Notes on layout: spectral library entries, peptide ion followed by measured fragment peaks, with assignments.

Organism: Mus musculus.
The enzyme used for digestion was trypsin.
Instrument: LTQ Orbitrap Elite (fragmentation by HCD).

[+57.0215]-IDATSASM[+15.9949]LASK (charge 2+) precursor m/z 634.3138
129.102 6 y1-H2O
133.043 4
143.118 22 a1
147.113 5 y1
181.546 6
181.566 4
185.056 4
199.071 5
216.098 23
226.082 13
226.155 6
244.093 21
244.165 28
258.145 9 a2
286.140 24 b2
357.177 9 b3
357.250 17
404.124 8
416.714 4
478.739 11
507.758 8
553.600 10
553.934 6
569.332 6
576.292 8
590.611 20
590.945 16
596.948 5
599.942 20
600.277 13
608.613 5
608.952 4
609.278 6
619.805 21
622.622 10
622.954 18
623.278 11
623.616 4
623.758 4
625.314 5 p-H2O²⁺
625.813 6 p-H2O²⁺ 13C
628.626 7
628.955 28
629.287 22
656.364 12
676.347 16
723.366 5 y7
749.881 31
771.381 5
773.323 15
810.400 12 y8
820.885 7
829.895 100
885.407 5
886.413 9
890.404 4
894.415 10 y9-NH3
899.410 45
911.449 12 y9
912.436 4
956.464 7
982.485 18 y10
1014.517 5
1097.516 9 y11
Confidence: 0.85

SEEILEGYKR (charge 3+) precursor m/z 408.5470
113.071 1
129.102 3
133.043 2
147.113 3
154.050 1
158.092 15 y1-NH3
171.076 2
175.119 1 y1
181.548 4
186.087 4
189.087 7 a2
197.128 1
199.159 1
199.180 54
201.123 2
215.139 4
217.082 3 b2
226.155 2
227.176 19
230.149 2
243.135 2
244.130 4
244.166 14
248.161 8
274.122 2
301.095 2
314.208 1
315.687 3
317.668 1 y5-H2O²⁺
326.671 1 y5²⁺
343.202 2
346.119 3
347.230 5
351.206 1
352.221 1
357.211 2
357.250 2
368.193 2
383.217 3 y6²⁺
386.863 1
387.205 2
399.759 5
414.178 1
426.234 2
439.759 2 y7²⁺
444.246 2
459.201 2
470.334 3
495.275 6 y8-H2O²⁺
503.319 6
504.283 3 y8²⁺
523.300 4 y4
559.797 2 y9-H2O²⁺
572.341 2
589.319 3
590.351 100
600.331 1
630.365 13
652.342 6 y5
685.424 6
701.395 2
703.434 29
765.425 6 y6
Confidence: 0.99